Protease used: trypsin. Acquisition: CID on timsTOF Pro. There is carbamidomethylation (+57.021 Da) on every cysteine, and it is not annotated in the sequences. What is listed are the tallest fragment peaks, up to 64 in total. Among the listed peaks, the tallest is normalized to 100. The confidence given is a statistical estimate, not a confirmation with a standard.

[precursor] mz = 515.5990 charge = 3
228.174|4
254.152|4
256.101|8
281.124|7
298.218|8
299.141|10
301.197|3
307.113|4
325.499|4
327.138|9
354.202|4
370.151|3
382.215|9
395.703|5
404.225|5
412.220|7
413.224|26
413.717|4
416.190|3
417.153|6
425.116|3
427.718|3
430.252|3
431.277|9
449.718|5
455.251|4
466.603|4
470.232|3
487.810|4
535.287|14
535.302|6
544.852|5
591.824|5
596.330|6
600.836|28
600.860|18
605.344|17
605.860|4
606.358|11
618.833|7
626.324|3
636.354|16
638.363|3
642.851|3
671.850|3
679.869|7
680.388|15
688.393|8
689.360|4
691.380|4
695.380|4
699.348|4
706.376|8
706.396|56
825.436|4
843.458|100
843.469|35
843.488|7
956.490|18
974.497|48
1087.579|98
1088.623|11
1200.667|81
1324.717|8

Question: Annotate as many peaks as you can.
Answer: 431.28: y3 | 605.34: y5 | 706.40: y6 | 843.46: y7 | 974.50: y8 | 1087.58: y9 | 1200.67: y10 | 600.84: y10^2 | 636.35: y11^2 | 679.87: y12^2 | 689.36: y6-17 | 825.44: y7-18 | 413.22: y7-18^2 | 413.72: y7-17^2 | 956.49: y8-18 | 535.29: y9-18^2 | 591.82: y10-18^2 | 327.14: b4-18 | 298.22: internal AIL

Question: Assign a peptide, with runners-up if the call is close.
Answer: EGSAILMHTSSQKR (secure)

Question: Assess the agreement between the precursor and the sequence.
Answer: m/z calculated: 515.5998. Resulting error: -1.6 ppm.

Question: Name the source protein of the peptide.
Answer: DEAD-box ATP-dependent RNA helicase 3, chloroplastic (RH3, Q8L7S8), residues 447 to 460 (shared; other genes: 3).